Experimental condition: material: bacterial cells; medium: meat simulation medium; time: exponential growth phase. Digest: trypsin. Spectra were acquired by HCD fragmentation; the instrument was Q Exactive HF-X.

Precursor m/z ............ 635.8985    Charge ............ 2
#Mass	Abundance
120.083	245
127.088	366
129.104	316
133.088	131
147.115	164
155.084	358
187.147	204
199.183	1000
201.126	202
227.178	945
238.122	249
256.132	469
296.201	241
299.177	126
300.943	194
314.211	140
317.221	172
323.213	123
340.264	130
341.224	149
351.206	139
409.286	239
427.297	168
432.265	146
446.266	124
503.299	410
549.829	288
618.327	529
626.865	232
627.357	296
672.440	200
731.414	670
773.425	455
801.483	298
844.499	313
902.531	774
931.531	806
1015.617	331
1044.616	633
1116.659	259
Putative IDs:
#1 LLLSLIDAGLSR, probability 0.99
Modified residues: none
Formula: C57H103N15O17
Intensity explained: 50%
Bonds covered: 7 of 11
Neutral mass: 1269.782 Da
Order taken from the database: G9-R12
Explained peaks:
m/z 432.265: y4
m/z 503.299: y5
m/z 618.327: y6
m/z 731.414: y7
m/z 844.499: y8
m/z 931.531: y9
m/z 1044.616: y10
m/z 227.178: b2
m/z 340.264: b3
m/z 427.297: b4
m/z 409.286: b4-H2O
m/z 199.183: a2
m/z 201.126: internal-LS
m/z 296.201: internal-LLS-H2O
m/z 314.211: internal-LLS